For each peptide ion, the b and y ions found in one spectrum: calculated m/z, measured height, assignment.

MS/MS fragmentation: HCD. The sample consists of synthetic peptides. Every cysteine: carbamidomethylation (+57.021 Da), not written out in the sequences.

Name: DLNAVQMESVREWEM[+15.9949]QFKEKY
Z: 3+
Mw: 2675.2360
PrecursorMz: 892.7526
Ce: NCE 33
peak_mz: [182.08, 229.12, 310.18, 343.16, 414.20, 439.22, 513.27, 567.31, 641.33, 714.38, 717.32, 795.37, 842.44, 844.91, 888.42, 952.95, 989.48, 1018.47, 1082.50, 1087.51, 1132.03, 1167.55, 1224.57]
y: [68, 589, 270, 999, 890, 122, 121, 170, 28, 64, 27, 25, 34, 17, 95, 104, 38, 205, 312, 24, 211, 103, 83]
label: ["y1", "b2", "y2", "b3", "b4", "y3", "b5", "y4", "b6", "y5", "y10²⁺", "y11²⁺", "y6", "y12²⁺", "y13²⁺", "y14²⁺", "y7", "y15²⁺", "y16²⁺", "b10", "y17²⁺", "y18²⁺", "y19²⁺"]

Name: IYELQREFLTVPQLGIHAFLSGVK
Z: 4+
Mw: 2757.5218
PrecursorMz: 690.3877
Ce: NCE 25
peak_mz: [147.11, 277.15, 406.20, 429.75, 456.27, 466.75, 489.29, 503.32, 519.28, 540.28, 571.34, 596.82, 647.34, 647.35, 683.90, 696.88, 704.74, 733.43, 747.42, 783.95, 785.12, 828.13, 840.50, 858.48, 882.49, 914.03, 932.48, 1028.59, 1079.55, 1141.67, 1192.64, 1293.68, 1366.78, 1392.75]
y: [21, 179, 61, 15, 144, 46, 15, 9, 16, 76, 18, 47, 80, 80, 999, 16, 28, 74, 79, 166, 135, 570, 65, 36, 246, 37, 28, 27, 57, 16, 18, 22, 17, 24]
label: ["y1", "b2", "b3", "y8²⁺", "y13³⁺", "b7²⁺", "y14³⁺", "y5", "b4", "b8²⁺", "y11²⁺", "b9²⁺", "b5", "b10²⁺", "y13²⁺", "b11²⁺", "y19³⁺", "y14²⁺", "y20³⁺", "y15²⁺", "y21³⁺", "y22³⁺", "y16²⁺", "y8", "y23³⁺", "y17²⁺", "b7", "y10", "b8", "y11", "b9", "b10", "y13", "b11"]

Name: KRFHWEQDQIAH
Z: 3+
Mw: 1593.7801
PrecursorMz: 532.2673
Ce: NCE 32
peak_mz: [156.08, 227.11, 285.17, 285.20, 340.20, 378.21, 432.27, 442.73, 468.26, 506.76, 564.27, 569.33, 583.28, 628.30, 684.84, 711.34, 720.36, 755.41, 840.38, 884.45, 1012.51, 1026.46, 1127.54, 1255.60]
y: [999, 209, 71, 24, 40, 105, 24, 122, 28, 71, 260, 207, 57, 360, 89, 74, 101, 42, 76, 54, 15, 17, 36, 16]
label: ["y1", "y2", "b4²⁺", "b2", "y3", "b5²⁺", "b3", "b6²⁺", "y4", "b7²⁺", "b8²⁺", "b4", "y5", "b9²⁺", "b10²⁺", "y6", "b11²⁺", "b5", "y7", "b6", "b7", "y8", "b8", "b9"]

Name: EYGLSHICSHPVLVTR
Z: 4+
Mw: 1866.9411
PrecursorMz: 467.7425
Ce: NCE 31
peak_mz: [175.12, 276.17, 342.72, 375.24, 411.25, 440.24, 454.77, 469.25, 488.32, 506.95, 525.95, 534.78, 580.31, 587.39, 591.33, 659.86, 684.44, 703.37, 788.42, 821.50, 908.53, 1068.56, 1181.65]
y: [179, 56, 670, 207, 79, 361, 50, 760, 956, 92, 847, 305, 61, 363, 498, 211, 999, 288, 12, 58, 92, 92, 18]
label: ["y1", "y2", "y6²⁺", "y3", "y7²⁺", "y11³⁺", "y8²⁺", "y12³⁺", "y4", "y13³⁺", "y14³⁺", "y9²⁺", "y15³⁺", "y5", "y10²⁺", "y11²⁺", "y6", "y12²⁺", "y14²⁺", "y7", "y8", "y9", "y10"]

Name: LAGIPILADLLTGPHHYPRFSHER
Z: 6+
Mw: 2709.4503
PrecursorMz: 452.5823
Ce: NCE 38
peak_mz: [175.12, 185.13, 242.15, 355.23, 452.29, 464.74, 488.24, 507.25, 540.93, 546.27, 565.37, 614.80, 675.32, 683.33, 731.86, 760.37, 810.89, 867.43]
y: [610, 457, 768, 376, 409, 342, 140, 305, 316, 341, 129, 999, 250, 533, 359, 530, 776, 176]
label: ["y1", "b2", "b3", "b4", "b5", "y7²⁺", "y11³⁺", "y12³⁺", "y13³⁺", "y8²⁺", "b6", "y9²⁺", "y5", "y10²⁺", "y11²⁺", "y12²⁺", "y13²⁺", "y14²⁺"]

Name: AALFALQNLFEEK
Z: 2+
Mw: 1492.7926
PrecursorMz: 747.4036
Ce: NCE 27
peak_mz: [143.08, 147.11, 256.17, 276.16, 403.23, 405.20, 454.23, 474.27, 510.77, 546.29, 552.27, 587.36, 619.82, 665.35, 676.37, 711.89, 715.41, 779.39, 829.46, 907.45, 942.54, 1020.54, 1089.61, 1091.57, 1218.65, 1238.64, 1347.69, 1351.73]
y: [109, 81, 745, 160, 272, 192, 7, 354, 53, 30, 313, 154, 241, 121, 119, 5, 41, 410, 32, 603, 84, 811, 29, 999, 12, 523, 5, 47]
label: ["b2", "y1", "b3", "y2", "b4", "y3", "y7²⁺", "b5", "y8²⁺", "y9²⁺", "y4", "b6", "y10²⁺", "y5", "y11²⁺", "y12²⁺", "b7", "y6", "b8", "y7", "b9", "y8", "b10", "y9", "b11", "y10", "b12", "y11"]

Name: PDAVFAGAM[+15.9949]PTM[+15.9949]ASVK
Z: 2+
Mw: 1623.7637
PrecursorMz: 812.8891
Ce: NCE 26
peak_mz: [147.11, 213.09, 246.18, 284.12, 333.21, 383.19, 404.25, 512.74, 530.26, 548.26, 551.29, 601.30, 621.80, 652.33, 658.32, 671.33, 706.85, 729.36, 749.39, 876.39, 896.42, 967.46, 1024.48, 1095.52, 1221.53, 1242.59, 1292.56, 1341.65, 1379.60, 1412.69]
y: [73, 224, 56, 932, 70, 986, 67, 8, 465, 25, 39, 517, 94, 9, 107, 24, 22, 202, 773, 286, 290, 228, 999, 782, 24, 775, 12, 74, 13, 27]
label: ["y1", "b2", "y2", "b3", "y3", "b4", "y4", "y10²⁺", "b5", "y11²⁺", "y5", "b6", "y12²⁺", "y6", "b7", "y13²⁺", "y14²⁺", "b8", "y7", "b9", "y8", "y9", "y10", "y11", "b12", "y12", "b13", "y13", "b14", "y14"]

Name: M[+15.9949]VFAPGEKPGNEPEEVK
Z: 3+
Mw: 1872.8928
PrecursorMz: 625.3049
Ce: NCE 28
peak_mz: [147.11, 246.18, 247.11, 375.22, 394.18, 465.22, 499.74, 563.79, 601.32, 619.29, 628.31, 656.82, 705.35, 730.36, 740.87, 748.33, 814.40, 844.40, 863.94, 901.43, 998.48, 1126.57, 1255.62, 1312.64, 1409.69]
y: [43, 68, 197, 13, 214, 52, 58, 34, 78, 6, 8, 40, 999, 11, 334, 5, 538, 8, 51, 21, 243, 21, 5, 8, 15]
label: ["y1", "y2", "b2", "y3", "b3", "b4", "y9²⁺", "y10²⁺", "y5", "b6", "y11²⁺", "y12²⁺", "y13²⁺", "y6", "y14²⁺", "b7", "y15²⁺", "y7", "y16²⁺", "y8", "y9", "y10", "y11", "y12", "y13"]

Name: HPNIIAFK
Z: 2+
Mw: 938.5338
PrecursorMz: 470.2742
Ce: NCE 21
peak_mz: [147.11, 235.12, 288.17, 294.18, 323.69, 349.16, 365.22, 397.22, 401.74, 462.25, 478.30, 575.33, 591.39, 646.37, 705.43, 793.44, 802.48]
y: [289, 377, 20, 159, 39, 7, 102, 5, 939, 56, 40, 61, 38, 211, 233, 211, 999]
label: ["y1", "b2", "b5²⁺", "y2", "b6²⁺", "b3", "y3", "b7²⁺", "y7²⁺", "b4", "y4", "b5", "y5", "b6", "y6", "b7", "y7"]

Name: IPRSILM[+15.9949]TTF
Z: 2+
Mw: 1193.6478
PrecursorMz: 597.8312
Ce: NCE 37
peak_mz: [166.09, 211.14, 267.13, 284.18, 340.73, 367.25, 368.18, 414.24, 454.28, 464.77, 515.29, 567.36, 680.45, 827.48, 928.53, 984.52, 1029.58, 1081.57]
y: [554, 22, 426, 79, 54, 79, 17, 52, 240, 6, 6, 792, 999, 361, 85, 13, 27, 50]
label: ["y1", "b2", "y2", "b5²⁺", "b6²⁺", "b3", "y3", "b7²⁺", "b4", "b8²⁺", "b9²⁺", "b5", "b6", "b7", "b8", "y8", "b9", "y9"]

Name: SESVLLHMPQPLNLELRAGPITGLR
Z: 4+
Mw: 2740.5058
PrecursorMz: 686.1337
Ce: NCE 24
peak_mz: [175.12, 217.08, 223.64, 304.11, 328.71, 383.71, 403.18, 446.27, 449.23, 470.61, 470.79, 497.75, 516.27, 527.33, 540.66, 561.78, 591.85, 610.31, 615.70, 629.35, 648.39, 656.41, 659.38, 666.85, 705.06, 705.41, 723.87, 742.76, 761.96, 766.41, 780.45, 810.48, 813.47, 842.48, 874.51, 885.50, 897.45, 923.04, 988.56, 994.50, 1057.09, 1122.56]
y: [9, 736, 3, 153, 8, 15, 54, 5, 13, 7, 7, 29, 33, 65, 386, 148, 83, 61, 128, 15, 104, 4, 54, 49, 134, 552, 12, 141, 73, 44, 327, 799, 149, 999, 25, 15, 56, 221, 46, 5, 17, 86]
label: ["y1", "b2", "y4²⁺", "b3", "y6²⁺", "b7²⁺", "b4", "y4", "b8²⁺", "y13³⁺", "y9²⁺", "b9²⁺", "b5", "y10²⁺", "y15³⁺", "b10²⁺", "y11²⁺", "b11²⁺", "y17³⁺", "b6", "y12²⁺", "y6", "y18³⁺", "b12²⁺", "y19³⁺", "y13²⁺", "b13²⁺", "y20³⁺", "y14²⁺", "b7", "y21³⁺", "y15²⁺", "y22³⁺", "y23³⁺", "y16²⁺", "y24³⁺", "b8", "y17²⁺", "y18²⁺", "b9", "y19²⁺", "b10"]

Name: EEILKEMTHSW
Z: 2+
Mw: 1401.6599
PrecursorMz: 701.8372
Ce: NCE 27
peak_mz: [205.10, 259.09, 292.13, 372.18, 429.19, 459.71, 485.26, 516.25, 530.24, 556.28, 572.79, 599.79, 637.32, 661.28, 742.40, 790.32, 873.44, 918.41, 974.49, 1031.50, 1111.55, 1144.58, 1198.58]
y: [489, 936, 742, 701, 237, 96, 149, 183, 181, 514, 454, 999, 217, 184, 133, 533, 143, 817, 256, 645, 316, 258, 137]
label: ["y1", "b2", "y2", "b3", "y3", "y7²⁺", "b4", "y8²⁺", "y4", "b9²⁺", "y9²⁺", "b10²⁺", "y10²⁺", "y5", "b6", "y6", "b7", "y7", "b8", "y8", "b9", "y9", "b10"]